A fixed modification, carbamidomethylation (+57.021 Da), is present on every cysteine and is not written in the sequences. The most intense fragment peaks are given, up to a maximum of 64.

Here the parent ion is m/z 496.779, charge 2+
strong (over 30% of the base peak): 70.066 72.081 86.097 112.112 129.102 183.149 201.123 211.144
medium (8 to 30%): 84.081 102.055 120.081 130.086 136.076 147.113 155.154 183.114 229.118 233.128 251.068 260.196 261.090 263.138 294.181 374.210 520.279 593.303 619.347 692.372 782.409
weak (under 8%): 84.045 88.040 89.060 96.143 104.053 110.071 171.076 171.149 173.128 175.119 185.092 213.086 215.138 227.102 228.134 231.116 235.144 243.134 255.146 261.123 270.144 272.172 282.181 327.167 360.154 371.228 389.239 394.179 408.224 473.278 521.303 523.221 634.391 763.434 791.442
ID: [+26.0157]-LAYVMELK
Probability correct: 90%
PTMs: an acetaldehyde adduct on the N-terminus
Theoretical neutral mass: 991.5412 Da
Backbone bonds with an ion: 6 of 7
Residues whose order the peaks leave open: L1-A2
Interpreted peaks: imm(L/I) = 86.097; a2 = 183.149; b2 = 211.144; imm(V) = 72.081; a1 = 112.112; y1-H2O = 129.102; y1 = 147.113; y2 = 260.196; imm(K-NH3) = 84.081; imm(Y) = 136.076; y1-NH3 = 130.086; b3 = 374.210; int ME = 261.090; int YV = 263.138; y6 = 782.409; y4 = 520.279; y5 = 619.347; imm(E) = 102.055; int YV-CO = 235.144; y3-H2O = 371.228; imm(M) = 104.053; b4 = 473.278; imm(E-H2O) = 84.045; int YVME = 523.221; int YVM = 394.179; int VM = 231.116; int EL = 243.134; y3 = 389.239; int EL-CO = 215.138

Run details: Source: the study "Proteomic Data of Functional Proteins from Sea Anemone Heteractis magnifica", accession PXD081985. Proteins of the sea anemone Heteractis magnifica tentacle and column were profiled by integrating transcriptome and shotgun proteomics to catalogue venom and functional protein families. This deposit holds tissue proteome runs; the tissues were compared descriptively. Conditions of this sample: organism: Heteractis magnifica; material: tentacle tissue. The proteins were cleaved with trypsin. Setup: Q Exactive, HCD.